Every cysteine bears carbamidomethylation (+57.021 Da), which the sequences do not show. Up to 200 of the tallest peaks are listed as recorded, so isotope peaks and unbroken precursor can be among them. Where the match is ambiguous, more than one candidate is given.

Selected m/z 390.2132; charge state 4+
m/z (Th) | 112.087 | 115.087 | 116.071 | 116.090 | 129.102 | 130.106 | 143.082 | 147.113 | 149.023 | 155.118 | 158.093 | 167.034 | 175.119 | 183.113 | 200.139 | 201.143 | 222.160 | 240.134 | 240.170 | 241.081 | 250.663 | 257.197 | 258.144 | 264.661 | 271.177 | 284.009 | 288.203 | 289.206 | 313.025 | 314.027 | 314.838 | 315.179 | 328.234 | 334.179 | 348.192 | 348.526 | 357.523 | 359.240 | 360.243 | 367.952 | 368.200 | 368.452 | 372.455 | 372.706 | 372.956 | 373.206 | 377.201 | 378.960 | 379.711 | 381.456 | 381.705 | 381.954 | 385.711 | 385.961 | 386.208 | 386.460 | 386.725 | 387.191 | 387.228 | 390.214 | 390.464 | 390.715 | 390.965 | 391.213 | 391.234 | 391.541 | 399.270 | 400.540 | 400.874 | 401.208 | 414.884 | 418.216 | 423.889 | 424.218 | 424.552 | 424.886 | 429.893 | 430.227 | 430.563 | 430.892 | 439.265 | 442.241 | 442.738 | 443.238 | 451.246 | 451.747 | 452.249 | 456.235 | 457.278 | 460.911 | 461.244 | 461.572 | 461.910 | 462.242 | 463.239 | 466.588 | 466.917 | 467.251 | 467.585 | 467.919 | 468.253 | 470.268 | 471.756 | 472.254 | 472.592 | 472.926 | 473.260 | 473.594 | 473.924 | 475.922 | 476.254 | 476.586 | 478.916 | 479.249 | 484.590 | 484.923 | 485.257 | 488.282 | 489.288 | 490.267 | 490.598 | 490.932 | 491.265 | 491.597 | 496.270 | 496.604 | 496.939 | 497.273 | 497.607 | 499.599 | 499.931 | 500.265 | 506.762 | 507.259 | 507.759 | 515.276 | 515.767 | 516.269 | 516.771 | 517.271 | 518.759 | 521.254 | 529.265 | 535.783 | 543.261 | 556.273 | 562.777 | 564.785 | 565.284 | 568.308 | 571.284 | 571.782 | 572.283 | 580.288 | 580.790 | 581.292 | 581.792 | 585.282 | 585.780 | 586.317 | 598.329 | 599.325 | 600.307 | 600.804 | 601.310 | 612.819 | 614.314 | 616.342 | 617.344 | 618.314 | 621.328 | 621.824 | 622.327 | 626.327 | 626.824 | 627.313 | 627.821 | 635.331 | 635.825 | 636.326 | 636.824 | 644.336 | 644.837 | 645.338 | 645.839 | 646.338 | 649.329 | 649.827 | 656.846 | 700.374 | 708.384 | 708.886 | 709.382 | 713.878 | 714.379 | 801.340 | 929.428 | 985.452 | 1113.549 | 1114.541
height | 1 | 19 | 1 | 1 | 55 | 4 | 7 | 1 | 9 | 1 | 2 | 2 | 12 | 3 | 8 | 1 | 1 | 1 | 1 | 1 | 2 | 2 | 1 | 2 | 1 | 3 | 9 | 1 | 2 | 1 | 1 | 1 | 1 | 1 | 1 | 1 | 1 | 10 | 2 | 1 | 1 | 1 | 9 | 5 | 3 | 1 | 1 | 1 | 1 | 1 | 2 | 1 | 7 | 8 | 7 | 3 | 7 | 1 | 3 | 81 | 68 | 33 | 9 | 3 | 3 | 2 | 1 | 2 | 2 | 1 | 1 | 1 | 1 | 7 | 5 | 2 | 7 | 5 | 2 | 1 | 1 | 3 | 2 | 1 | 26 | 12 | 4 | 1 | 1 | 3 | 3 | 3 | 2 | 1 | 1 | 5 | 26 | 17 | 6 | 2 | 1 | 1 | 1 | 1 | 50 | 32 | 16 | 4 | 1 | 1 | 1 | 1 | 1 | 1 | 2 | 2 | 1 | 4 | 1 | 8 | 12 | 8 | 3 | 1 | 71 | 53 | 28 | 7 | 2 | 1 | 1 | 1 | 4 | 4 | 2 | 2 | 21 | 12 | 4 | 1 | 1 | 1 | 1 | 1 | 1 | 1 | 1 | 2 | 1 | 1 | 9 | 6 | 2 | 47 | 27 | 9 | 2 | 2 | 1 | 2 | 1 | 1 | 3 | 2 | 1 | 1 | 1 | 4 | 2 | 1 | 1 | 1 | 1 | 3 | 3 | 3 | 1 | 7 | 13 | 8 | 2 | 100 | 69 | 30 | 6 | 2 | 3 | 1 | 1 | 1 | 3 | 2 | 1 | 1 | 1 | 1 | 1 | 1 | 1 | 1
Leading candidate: AAKKEEERQEALR
Match confidence: 99%
Alternatives: none found
Mods: none | Calculated monoisotopic mass: 1556.8271 Da | Precursor error: -2.2 ppm | Intensity explained: 80% | Bond coverage: 12 of 12 | Protein: Complexin-1 (CPLX1, O14810) | Species: Homo sapiens | Neutral mass: 1556.824 Da | Residues the ladder does not order: none
Peak assignments: Imm-R-NH3 = 112.087 | a2 = 115.087 | a2 13C = 116.090 | b2 = 143.082 | y1-NH3 = 158.093 | y1 = 175.119 | b4²⁺ = 200.139 | internal KE-H2O = 240.134 | internal KK = 257.197 | internal KE = 258.144 | b5²⁺ = 264.661 | b3 = 271.177 | y2 = 288.203 | y2 13C = 289.206 | b8³⁺ = 314.838 | internal AKK = 328.234 | b9³⁺ = 357.523 | y3 = 359.240 | y3 13C = 360.243 | y12⁴⁺ = 372.455 | y12⁴⁺ 13C = 372.706 | y12⁴⁺ 13C2 = 372.956 | y12⁴⁺ 13C3 = 373.206 | precursor-H2O⁴⁺ = 385.711 | precursor-NH3⁴⁺ = 385.961 | precursor-NH3⁴⁺ 13C = 386.208 | precursor-NH3⁴⁺ 13C2 = 386.460 | y6²⁺ = 386.725 | y9³⁺ = 387.191 | y6²⁺ 13C = 387.228 | precursor⁴⁺ = 390.214 | precursor⁴⁺ 13C = 390.464 | precursor⁴⁺ 13C2 = 390.715 | precursor⁴⁺ 13C3 = 390.965 | b4 = 399.270 | b10³⁺ = 400.540 | b10³⁺ 13C = 400.874 | b10³⁺ 13C2 = 401.208 | b11³⁺ = 424.218 | b11³⁺ 13C = 424.552 | b11³⁺ 13C2 = 424.886 | y10³⁺ = 429.893 | y10³⁺ 13C = 430.227 | y10³⁺ 13C2 = 430.563 | y7-H2O²⁺ = 442.241 | y7²⁺ = 451.246 | y7²⁺ 13C = 451.747 | y7²⁺ 13C2 = 452.249 | internal AKKE = 457.278 | b8-NH3²⁺ = 463.239 | y4-H2O = 470.268 | b8²⁺ = 471.756 | b8²⁺ 13C = 472.254 | y11³⁺ = 472.592 | y11³⁺ 13C = 472.926 | y11³⁺ 13C2 = 473.260 | y11³⁺ 13C3 = 473.594 | y4 = 488.282 | y4 13C = 489.288 | y12³⁺ = 496.270 | y12³⁺ 13C = 496.604 | y12³⁺ 13C2 = 496.939 | y12³⁺ 13C3 = 497.273 | y8-H2O²⁺ = 506.762 | y8-NH3²⁺ = 507.259 | y8-NH3²⁺ 13C = 507.759 | y8²⁺ = 515.767 | y8²⁺ 13C = 516.269 | y8²⁺ 13C2 = 516.771 | y8²⁺ 13C3 = 517.271 | b9²⁺ = 535.783 | y9-H2O²⁺ = 571.284 | y9-H2O²⁺ 13C = 571.782 | y9-H2O²⁺ 13C2 = 572.283 | y9²⁺ = 580.288 | y9²⁺ 13C = 580.790 | y9²⁺ 13C2 = 581.292 | y9²⁺ 13C3 = 581.792 | y5-H2O = 598.329 | b10²⁺ = 600.307 | b10²⁺ 13C = 600.804 | b10²⁺ 13C2 = 601.310 | y5 = 616.342 | y5 13C = 617.344 | b11-NH3²⁺ = 627.313 | b11-NH3²⁺ 13C = 627.821 | y10-H2O²⁺ = 635.331 | b11²⁺ = 635.825 | b11²⁺ 13C = 636.326 | b11²⁺ 13C2 = 636.824 | y10²⁺ = 644.336 | y10²⁺ 13C = 644.837 | y10²⁺ 13C2 = 645.338 | y10²⁺ 13C3 = 645.839 | y11²⁺ = 708.384 | y11²⁺ 13C = 708.886 | y11²⁺ 13C2 = 709.382

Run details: Biological source: Homo sapiens. MS/MS fragmentation: HCD.